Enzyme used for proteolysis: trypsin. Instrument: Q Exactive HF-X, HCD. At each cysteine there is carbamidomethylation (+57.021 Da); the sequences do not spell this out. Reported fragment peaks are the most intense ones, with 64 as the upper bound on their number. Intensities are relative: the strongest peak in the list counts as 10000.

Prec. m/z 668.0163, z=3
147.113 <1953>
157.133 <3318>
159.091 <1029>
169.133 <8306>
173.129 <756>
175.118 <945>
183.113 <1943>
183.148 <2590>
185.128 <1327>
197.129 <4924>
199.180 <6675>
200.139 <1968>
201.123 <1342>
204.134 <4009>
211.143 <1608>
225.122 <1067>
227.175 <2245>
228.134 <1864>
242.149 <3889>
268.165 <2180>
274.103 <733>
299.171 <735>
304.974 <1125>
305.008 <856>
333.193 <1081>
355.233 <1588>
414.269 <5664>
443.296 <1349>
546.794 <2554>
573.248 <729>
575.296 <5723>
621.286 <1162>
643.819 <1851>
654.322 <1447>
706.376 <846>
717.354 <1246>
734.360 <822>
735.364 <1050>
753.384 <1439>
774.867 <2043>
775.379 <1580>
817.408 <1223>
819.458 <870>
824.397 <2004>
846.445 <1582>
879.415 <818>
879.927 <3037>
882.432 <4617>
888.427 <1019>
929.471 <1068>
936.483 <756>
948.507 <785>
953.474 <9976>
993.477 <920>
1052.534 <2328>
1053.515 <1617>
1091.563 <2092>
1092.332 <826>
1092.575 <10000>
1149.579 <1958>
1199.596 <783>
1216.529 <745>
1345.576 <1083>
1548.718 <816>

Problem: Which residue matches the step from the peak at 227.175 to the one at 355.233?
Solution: Gap: 128.058 | Match: glutamine (Q) | Residue mass: 128.059

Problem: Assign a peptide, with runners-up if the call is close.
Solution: IIQVDFSGGHEIYEPIGK 99%

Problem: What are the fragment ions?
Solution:
199.18 a2
414.27 y4
204.13 y2
879.93 y16-NH3^2
227.18 b2
268.17 internal-PIG
774.87 y14^2
824.40 y15^2
147.11 y1
643.82 y12^2
355.23 b3
717.35 y13^2
888.43 y16^2
819.46 y7
706.38 y6
879.42 y16-H2O^2
1548.72 y14
948.51 y8
1199.60 y11